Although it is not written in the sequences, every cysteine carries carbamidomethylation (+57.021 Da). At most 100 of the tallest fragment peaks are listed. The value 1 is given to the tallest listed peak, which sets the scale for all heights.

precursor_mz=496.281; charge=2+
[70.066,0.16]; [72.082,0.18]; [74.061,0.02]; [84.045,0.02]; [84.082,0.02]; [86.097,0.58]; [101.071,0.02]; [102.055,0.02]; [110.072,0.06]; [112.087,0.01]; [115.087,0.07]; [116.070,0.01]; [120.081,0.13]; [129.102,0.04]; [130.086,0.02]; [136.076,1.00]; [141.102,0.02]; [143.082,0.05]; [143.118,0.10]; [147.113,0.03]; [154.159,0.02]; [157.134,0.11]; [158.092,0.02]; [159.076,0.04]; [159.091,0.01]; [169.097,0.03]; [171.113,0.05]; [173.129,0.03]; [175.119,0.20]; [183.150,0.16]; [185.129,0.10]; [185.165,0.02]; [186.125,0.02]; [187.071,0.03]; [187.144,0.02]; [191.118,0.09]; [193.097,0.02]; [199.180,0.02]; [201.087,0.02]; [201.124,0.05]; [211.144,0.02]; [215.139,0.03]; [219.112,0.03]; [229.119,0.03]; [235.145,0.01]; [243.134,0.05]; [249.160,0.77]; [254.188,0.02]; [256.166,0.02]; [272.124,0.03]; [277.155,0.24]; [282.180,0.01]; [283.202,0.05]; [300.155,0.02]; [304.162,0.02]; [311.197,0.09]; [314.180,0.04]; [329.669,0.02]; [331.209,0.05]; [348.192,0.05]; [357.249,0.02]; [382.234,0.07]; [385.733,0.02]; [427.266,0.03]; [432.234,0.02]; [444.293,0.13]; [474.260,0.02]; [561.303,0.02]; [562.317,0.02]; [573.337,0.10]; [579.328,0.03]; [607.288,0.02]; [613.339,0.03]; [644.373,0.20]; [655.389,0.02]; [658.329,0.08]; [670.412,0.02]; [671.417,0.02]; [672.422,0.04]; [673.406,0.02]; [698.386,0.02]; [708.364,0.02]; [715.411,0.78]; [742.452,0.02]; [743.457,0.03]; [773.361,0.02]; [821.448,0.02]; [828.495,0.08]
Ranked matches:
- YLAAELGVR, almost certain, 99%
Modified residues: none
Monoisotopic mass: 990.5498 Da
Matched intensity: 73%
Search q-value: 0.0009
Protein match: Methyltransferase (FRAAL4831, Q0RGB6)
Location: 74-82
Order not shown by the fragments: G7-V8
Fragment matches: V immonium = 72.082; E-H2O immonium = 84.045; L/I immonium = 86.097; E immonium = 102.055; R-NH3 immonium = 112.087; internal AA-CO = 115.087; Y immonium = 136.076; internal AA = 143.082; internal LG-CO = 143.118; internal LA-CO = 157.134; y1-NH3 = 158.092; internal LG = 171.113; y1 = 175.119; internal LA = 185.129; internal AE = 201.087; internal EL-CO = 215.139; internal EL = 243.134; a2 = 249.160; internal LAA = 256.166; internal AAE = 272.124; b2 = 277.155; internal ELG = 300.155; y3-NH3 = 314.180; y3 = 331.209; b3 = 348.192; y4-NH3 = 427.266; y4 = 444.293; y5 = 573.337; y6 = 644.373; y7-NH3 = 698.386; y7 = 715.411; y8 = 828.495

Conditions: This one is from Frankia alni ACN14a. Recorded for this sample: strain: ACN14a. The proteins were cleaved with trypsin. Data were collected on Q Exactive.